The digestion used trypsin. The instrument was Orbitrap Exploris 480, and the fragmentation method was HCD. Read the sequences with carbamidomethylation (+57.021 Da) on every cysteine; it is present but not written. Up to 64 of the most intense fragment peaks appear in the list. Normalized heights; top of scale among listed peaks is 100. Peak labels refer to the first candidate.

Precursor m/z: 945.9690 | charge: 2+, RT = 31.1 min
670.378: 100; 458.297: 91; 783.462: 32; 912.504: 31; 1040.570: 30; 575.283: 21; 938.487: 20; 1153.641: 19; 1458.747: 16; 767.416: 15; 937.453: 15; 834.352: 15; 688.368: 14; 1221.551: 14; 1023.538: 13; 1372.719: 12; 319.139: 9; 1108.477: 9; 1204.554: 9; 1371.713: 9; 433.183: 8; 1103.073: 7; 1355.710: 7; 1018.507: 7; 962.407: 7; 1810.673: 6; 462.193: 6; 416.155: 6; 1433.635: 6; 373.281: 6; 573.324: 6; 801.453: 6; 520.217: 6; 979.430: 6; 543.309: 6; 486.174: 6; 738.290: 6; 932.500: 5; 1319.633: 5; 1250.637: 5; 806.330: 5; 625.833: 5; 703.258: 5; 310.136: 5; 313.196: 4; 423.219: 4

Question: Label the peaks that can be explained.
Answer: 458.297 [y4] | 573.324 [y5] | 670.378 [y6] | 783.462 [y7] | 912.504 [y8] | 1040.570 [y9] | 1153.641 [y10] | 1371.713 [y11] | 1458.747 [y12] | 319.139 [b3] | 433.183 [b4] | 520.217 [b5] | 738.290 [b6] | 979.430 [b8] | 1108.477 [b9] | 1221.551 [b10] | 1433.635 [b12] | 1023.538 [y9-NH3] | 416.155 [b4-NH3] | 834.352 [b7-NH3] | 962.407 [b8-NH3] | 937.453 [prec-NH3++] | 1372.719 [y11 isotope]

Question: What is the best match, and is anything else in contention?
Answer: FGNNSW[+31.9898]LQELPDPITK
Estimated confidence: probable, 90%

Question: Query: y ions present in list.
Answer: y4, y5, y6, y7, y8, y9, y10, y11 and y12.